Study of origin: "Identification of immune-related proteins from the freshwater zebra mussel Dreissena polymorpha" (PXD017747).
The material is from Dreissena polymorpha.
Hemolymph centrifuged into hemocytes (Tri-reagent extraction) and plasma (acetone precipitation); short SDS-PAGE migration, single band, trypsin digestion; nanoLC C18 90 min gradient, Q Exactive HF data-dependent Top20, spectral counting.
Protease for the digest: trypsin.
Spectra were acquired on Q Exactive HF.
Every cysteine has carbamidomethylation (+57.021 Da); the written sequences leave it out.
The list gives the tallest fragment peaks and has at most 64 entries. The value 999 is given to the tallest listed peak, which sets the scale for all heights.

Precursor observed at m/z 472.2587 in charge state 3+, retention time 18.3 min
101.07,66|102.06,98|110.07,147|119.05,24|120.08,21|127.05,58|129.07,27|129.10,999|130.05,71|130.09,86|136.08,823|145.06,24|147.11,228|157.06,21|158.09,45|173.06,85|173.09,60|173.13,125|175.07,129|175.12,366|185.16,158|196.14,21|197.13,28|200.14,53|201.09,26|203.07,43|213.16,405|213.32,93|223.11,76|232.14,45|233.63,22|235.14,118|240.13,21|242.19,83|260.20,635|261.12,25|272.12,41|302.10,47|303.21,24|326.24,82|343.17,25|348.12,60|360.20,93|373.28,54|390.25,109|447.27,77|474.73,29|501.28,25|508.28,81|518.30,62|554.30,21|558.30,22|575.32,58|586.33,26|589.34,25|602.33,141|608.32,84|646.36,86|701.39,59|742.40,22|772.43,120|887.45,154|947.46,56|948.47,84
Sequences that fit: {"AKAEKDGLEIQGR": 0.99}
Modifications: none
Elemental formula: C59H103N19O21
Calculated monoisotopic mass: 1413.7576 Da
Cleavages seen: 8 of 12
Neutral mass: 1413.754 Da
Residues the ladder does not order: A1-K2, A3-E4, G7-L8, E9-I10
Explained peaks:
175.12	y(1)
232.14	y(2)
360.20	y(3)
602.33	y(5)
772.43	y(7)
887.45	y(8)
508.28	y(9)(2+)
608.32	y(11)(2+)
200.14	b(2)
158.09	y(1)-NH3
343.17	y(3)-NH3
101.07	Imm-Q
102.06	Imm-E